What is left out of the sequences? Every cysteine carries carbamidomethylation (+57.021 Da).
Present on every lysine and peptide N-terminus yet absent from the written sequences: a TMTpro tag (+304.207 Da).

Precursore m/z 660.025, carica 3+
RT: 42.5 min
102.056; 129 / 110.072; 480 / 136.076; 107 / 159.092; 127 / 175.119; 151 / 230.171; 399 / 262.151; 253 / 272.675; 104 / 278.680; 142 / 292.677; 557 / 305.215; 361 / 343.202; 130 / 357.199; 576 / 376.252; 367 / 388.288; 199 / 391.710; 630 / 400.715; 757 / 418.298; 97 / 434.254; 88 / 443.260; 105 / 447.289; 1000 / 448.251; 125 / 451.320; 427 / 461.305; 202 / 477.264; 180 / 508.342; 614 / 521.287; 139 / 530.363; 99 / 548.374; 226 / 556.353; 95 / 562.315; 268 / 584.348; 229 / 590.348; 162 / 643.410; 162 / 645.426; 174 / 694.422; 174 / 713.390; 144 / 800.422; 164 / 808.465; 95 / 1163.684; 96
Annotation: 102.056 [E immonium]; 110.072 [H immonium]; 159.092 [W immonium]; 292.677 [b3(2+)]; 305.215 [cleaved tag]; 357.199 [b4(2+)]; 376.252 [b1]; 391.710 [b5-H2O(2+)]; 400.715 [b5(2+)]; 447.289 [b2]; 448.251 [b6-H2O(2+)]; 451.320 [y1]; 508.342 [y2]; 521.287 [b7(2+)]; 556.353 [a3]; 584.348 [b3]; 694.422 [y3]; 713.390 [b4]; 800.422 [b5]; 808.465 [y4]
Call: AAHESIQENWGK
Chance of being right: 99%
Other candidates: n/a
Mods: only the fixed ones
Formula: C75[13C]14H138N20[15N]4O26
Calculated mass: 1977.0565 Da
Explained intensity: 68%
Cleavages seen: 10 of 11
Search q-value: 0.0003
Organism: Arabidopsis thaliana
Measured neutral mass: 1977.053 Da

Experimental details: The sample analysed here came from Arabidopsis thaliana. Recorded for this sample: material: seedlings; medium: MS solid medium. The digest was prepared with trypsin. MS2 spectra: HCD, acquired on Q Exactive HF.